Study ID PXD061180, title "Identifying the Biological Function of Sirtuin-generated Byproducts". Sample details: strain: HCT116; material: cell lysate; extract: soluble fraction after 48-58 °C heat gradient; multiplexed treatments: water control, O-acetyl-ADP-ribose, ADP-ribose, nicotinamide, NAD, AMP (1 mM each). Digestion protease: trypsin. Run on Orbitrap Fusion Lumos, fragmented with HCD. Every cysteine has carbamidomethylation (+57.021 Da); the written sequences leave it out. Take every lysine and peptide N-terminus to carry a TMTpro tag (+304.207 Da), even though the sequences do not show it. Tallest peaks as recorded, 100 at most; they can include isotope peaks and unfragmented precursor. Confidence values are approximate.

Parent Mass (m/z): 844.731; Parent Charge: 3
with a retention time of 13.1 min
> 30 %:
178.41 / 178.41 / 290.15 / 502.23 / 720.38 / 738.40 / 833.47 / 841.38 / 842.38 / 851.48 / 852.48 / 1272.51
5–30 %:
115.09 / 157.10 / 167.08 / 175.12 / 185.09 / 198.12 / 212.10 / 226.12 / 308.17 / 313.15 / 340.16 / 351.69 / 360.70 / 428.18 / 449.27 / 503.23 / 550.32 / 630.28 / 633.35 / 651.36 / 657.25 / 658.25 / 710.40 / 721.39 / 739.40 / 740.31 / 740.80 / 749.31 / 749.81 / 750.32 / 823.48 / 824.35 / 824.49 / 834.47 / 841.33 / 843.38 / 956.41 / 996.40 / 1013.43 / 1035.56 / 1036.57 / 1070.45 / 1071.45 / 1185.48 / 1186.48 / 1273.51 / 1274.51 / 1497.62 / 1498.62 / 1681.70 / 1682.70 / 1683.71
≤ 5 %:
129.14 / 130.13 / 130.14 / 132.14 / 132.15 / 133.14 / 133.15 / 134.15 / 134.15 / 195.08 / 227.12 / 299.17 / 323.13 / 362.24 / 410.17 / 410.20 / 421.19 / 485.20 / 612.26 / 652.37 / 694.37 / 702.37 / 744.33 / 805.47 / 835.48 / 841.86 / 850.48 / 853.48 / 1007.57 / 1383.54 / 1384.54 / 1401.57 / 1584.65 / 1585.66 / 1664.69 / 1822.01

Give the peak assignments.
129.14 → reporter
130.13 → reporter
130.14 → reporter
132.14 → reporter
132.15 → reporter
133.14 → reporter
133.15 → reporter
134.15 → reporter
134.15 → reporter
157.10 → internal PS-CO
167.08 → internal PS-H2O
175.12 → y1
185.09 → internal PS
198.12 → internal PQ-CO
212.10 → internal PN
226.12 → internal PQ
227.12 → internal PQ M+1
290.15 → y2
313.15 → internal SPQ
340.16 → internal PNQ
362.24 → b1
410.20 → internal PSPQ
421.19 → y7++
428.18 → internal PQSD
449.27 → b2
485.20 → y4-NH3
502.23 → y4
503.23 → y4 M+1
550.32 → b3
612.26 → internal PSPQSD
630.28 → y5
633.35 → b4-H2O
651.36 → b4
652.37 → b4 M+1
710.40 → a5
720.38 → b5-H2O
721.39 → b5-H2O M+1
738.40 → b5
739.40 → b5 M+1
740.31 → y14-H2O++
740.80 → y14-NH3++
744.33 → y6
749.31 → y14++
749.81 → y14++ M+1
750.32 → y14++ M+2
823.48 → a6
824.35 → y7-NH3
824.49 → a6 M+1
833.47 → b6-H2O
834.47 → b6-H2O M+1
835.48 → b6-H2O M+2
841.38 → y7
842.38 → y7 M+1
843.38 → y7 M+2
851.48 → b6
852.48 → b6 M+1
853.48 → b6 M+2
956.41 → y8
996.40 → y9-NH3
1007.57 → a8
1013.43 → y9
1035.56 → b8
1036.57 → b8 M+1
1070.45 → y10
1071.45 → y10 M+1
1185.48 → y11
1186.48 → y11 M+1
1272.51 → y12
1273.51 → y12 M+1
1274.51 → y12 M+2
1383.54 → y13-NH3
1384.54 → y13-NH3 M+1
1497.62 → y14
1498.62 → y14 M+1
1584.65 → y15
1585.66 → y15 M+1
1664.69 → y16-NH3
1681.70 → y16
1682.70 → y16 M+1
1683.71 → y16 M+2

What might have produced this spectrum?
GSTTSIPSPQSDGGDPNQPDDR (confidence 99%)

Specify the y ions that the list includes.
y1, y2, y4, y5, y6, y7, y8, y9, y10, y11, y12, y14, y15 and y16.

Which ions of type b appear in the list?
b1, b2, b3, b4, b5, b6 and b8.

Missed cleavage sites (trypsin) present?
None.